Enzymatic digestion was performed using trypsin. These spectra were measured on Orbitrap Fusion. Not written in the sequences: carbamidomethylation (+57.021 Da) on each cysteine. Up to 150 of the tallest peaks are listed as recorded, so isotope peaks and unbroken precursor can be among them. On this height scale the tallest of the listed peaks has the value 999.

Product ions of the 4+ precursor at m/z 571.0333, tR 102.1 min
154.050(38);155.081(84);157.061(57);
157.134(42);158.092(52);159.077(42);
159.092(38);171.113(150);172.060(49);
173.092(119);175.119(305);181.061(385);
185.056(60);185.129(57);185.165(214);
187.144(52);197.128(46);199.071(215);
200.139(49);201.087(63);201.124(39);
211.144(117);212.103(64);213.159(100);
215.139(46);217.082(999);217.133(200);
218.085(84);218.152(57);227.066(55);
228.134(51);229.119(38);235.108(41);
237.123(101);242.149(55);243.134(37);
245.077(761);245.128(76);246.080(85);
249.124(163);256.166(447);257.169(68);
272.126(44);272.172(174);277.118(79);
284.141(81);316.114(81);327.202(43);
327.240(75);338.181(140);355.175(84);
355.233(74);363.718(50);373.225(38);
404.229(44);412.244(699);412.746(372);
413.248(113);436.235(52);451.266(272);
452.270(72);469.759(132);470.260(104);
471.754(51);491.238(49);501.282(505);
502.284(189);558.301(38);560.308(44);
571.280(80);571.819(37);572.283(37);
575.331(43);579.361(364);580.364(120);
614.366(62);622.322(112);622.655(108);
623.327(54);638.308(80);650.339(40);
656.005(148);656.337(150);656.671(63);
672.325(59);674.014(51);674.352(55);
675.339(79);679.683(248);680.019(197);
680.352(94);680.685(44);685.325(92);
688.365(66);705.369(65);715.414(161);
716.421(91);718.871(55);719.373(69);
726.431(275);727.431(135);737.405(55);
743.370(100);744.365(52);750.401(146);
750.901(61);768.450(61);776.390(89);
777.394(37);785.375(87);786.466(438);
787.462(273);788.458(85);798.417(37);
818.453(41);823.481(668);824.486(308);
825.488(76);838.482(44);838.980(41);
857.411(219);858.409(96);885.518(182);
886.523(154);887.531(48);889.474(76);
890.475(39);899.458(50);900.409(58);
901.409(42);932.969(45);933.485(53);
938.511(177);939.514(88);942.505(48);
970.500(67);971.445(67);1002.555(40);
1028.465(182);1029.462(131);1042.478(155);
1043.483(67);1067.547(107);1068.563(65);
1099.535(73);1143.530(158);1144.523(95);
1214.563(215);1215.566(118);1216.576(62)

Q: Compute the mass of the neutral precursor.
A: 2280.104 Da, from (m/z − 1.00728) × 4.

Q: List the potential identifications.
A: DEATGERLDNLEDPFKLYR
Probability: 99%

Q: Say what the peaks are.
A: 155.08 -> internal AT-H2O; 158.09 -> y1-NH3; 159.08 -> internal TG; 173.09 -> internal AT; 175.12 -> y1; 200.14 -> internal NL-CO; 201.09 -> internal EA; 201.12 -> internal LD-CO; 215.14 -> internal LE-CO; 217.08 -> a2; 217.13 -> internal PF-CO; 218.09 -> a2 13C; 227.07 -> b2-H2O; 228.13 -> internal NL; 229.12 -> internal LD; 243.13 -> internal LE; 245.08 -> b2; 245.13 -> internal PF; 246.08 -> b2 13C; 316.11 -> b3; 338.18 -> y2; 363.72 -> y5++; 373.23 -> internal PFK; 412.24 -> y6++; 412.75 -> y6++ 13C; 413.25 -> y6++ 13C2; 451.27 -> y3; 452.27 -> y3 13C; 469.76 -> y7++; 470.26 -> y7++ 13C; 579.36 -> y4; 580.36 -> y4 13C; 622.32 -> y15+++; 622.66 -> y15+++ 13C; 656.01 -> y16+++; 656.34 -> y16+++ 13C; 656.67 -> y16+++ 13C2; 679.68 -> y17+++; 680.02 -> y17+++ 13C; 680.35 -> y17+++ 13C2; 680.69 -> y17+++ 13C3; 726.43 -> y5; 727.43 -> y5 13C; 823.48 -> y6; 824.49 -> y6 13C; 825.49 -> y6 13C2; 938.51 -> y7; 939.51 -> y7 13C; 1067.55 -> y8; 1214.56 -> b11; 1215.57 -> b11 13C; 1216.58 -> b11 13C2
Probable second peptide in the scan: AALVATLPWAK (2+), giving 256.17 -> b3; 355.23 -> b4; 404.23 -> y3; 501.28 -> y4; 614.37 -> y5; 715.41 -> y6; 885.52 -> y8